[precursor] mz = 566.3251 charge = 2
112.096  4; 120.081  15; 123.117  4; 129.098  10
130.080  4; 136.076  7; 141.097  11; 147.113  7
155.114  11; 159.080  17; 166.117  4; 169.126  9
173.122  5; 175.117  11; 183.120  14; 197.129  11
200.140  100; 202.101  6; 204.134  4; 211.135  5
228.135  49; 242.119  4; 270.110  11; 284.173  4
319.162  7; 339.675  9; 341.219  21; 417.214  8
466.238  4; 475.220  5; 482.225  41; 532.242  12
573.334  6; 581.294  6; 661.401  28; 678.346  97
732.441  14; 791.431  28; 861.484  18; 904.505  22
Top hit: NIILPVYD(cam)K, probability 60%; else NIILPVYDK(cam), probability 15%
Measured neutral mass: 1130.636 Da
Peaks accounted for, assuming the first:
a(2) 200.140
y(5) 678.346
b(2) 228.135
y(3) 482.225
y(6) 791.431
b(3) 341.219
int PVYD(cam) 532.242
int PV 197.129
y(5)++ 339.675
y(2) 319.162
Imm-Y 136.076
y(1) 147.113
y(4) 581.294

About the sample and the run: The sample was sourced from Homo sapiens. The sample: material: amniotic fluid. The digest was prepared with trypsin. Instrument for these spectra: Orbitrap Exploris 480.